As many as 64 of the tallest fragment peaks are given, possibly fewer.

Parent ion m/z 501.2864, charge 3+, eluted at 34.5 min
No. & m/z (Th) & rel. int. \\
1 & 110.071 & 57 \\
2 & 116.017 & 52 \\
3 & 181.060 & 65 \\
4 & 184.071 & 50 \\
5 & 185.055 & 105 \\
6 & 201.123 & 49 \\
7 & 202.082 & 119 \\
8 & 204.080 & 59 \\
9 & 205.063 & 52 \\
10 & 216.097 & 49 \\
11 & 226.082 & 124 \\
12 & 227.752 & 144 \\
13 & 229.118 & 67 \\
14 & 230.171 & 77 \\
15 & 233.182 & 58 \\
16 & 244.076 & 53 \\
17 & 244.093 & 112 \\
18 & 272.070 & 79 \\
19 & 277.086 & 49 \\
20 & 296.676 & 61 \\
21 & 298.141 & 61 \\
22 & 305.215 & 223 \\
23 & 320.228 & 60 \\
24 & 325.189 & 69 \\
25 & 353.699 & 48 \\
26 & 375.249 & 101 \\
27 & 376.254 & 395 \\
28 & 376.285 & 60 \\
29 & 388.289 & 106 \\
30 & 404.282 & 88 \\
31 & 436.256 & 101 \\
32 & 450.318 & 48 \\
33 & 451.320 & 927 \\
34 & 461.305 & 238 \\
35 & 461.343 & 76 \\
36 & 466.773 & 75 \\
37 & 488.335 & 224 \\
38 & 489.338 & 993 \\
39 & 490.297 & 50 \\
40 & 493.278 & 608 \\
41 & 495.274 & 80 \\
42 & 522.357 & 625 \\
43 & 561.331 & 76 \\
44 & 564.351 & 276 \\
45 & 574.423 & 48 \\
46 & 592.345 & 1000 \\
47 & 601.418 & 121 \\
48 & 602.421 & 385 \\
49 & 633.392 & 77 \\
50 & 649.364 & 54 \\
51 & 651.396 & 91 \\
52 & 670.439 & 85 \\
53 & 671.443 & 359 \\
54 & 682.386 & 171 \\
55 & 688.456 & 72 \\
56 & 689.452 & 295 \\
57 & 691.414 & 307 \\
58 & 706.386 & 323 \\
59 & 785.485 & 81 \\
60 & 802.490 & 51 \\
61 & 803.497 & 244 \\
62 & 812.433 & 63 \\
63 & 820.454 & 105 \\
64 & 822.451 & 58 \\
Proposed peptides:
  [TMTpro]-MGVVEC[Carbamidomethyl]AK[TMTpro] - 0.99
Matched intensity: 39%
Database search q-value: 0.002
Observed mass: 1500.837 Da
Annotation: {"592.35": "b3", "451.32": "y1", "522.36": "y2", "493.28": "b2", "691.41": "b4", "564.35": "a3", "305.22": "tag ion", "682.39": "y3", "820.45": "b5", "436.26": "b1"}

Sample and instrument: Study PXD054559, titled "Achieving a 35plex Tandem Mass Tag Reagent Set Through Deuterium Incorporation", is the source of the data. The sample was prepared from Homo sapiens. Sample details: material: cells. Peptides were produced with trypsin as the protease. Precursor fragmentation: HCD.